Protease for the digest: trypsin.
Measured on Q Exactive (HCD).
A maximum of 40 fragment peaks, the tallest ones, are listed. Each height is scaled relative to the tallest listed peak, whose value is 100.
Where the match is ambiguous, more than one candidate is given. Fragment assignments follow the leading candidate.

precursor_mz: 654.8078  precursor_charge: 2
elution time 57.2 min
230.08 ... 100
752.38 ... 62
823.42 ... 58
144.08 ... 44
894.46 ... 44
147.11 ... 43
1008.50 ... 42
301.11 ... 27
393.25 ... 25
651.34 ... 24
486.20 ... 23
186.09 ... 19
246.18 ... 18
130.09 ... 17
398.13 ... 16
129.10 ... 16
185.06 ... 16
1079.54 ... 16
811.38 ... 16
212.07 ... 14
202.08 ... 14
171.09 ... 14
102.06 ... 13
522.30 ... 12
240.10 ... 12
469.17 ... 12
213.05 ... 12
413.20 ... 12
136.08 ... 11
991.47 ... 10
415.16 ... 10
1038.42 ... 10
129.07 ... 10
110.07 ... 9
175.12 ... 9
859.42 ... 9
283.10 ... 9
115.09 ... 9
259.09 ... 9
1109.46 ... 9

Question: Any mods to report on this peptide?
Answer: No, none.

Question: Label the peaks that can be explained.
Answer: y1+ at 147.11 | y2+ at 246.18 | y3+ at 393.25 | y4+ at 522.30 | y5+ at 651.34 | y6+ at 752.38 | y7+ at 823.42 | y8+ at 894.46 | y9+ at 1008.50 | y10+ at 1079.54 | b2+ at 230.08 | b3+ at 301.11 | b4+ at 415.16 | b5+ at 486.20 | y1-H2O+ at 129.10 | y1-NH3+ at 130.09 | y9-NH3+ at 991.47 | b2-H2O+ at 212.07 | b2-NH3+ at 213.05 | b3-H2O+ at 283.10 | b4-NH3+ at 398.13 | b5-NH3+ at 469.17 | a2+ at 202.08 | int. NA at 186.09 | int. EE at 259.09 | E immonium at 102.06

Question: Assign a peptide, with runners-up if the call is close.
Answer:
* DNANAATEEFVK	99%

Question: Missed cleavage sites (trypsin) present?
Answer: Zero.

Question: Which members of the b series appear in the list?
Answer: b2, b3, b4 and b5.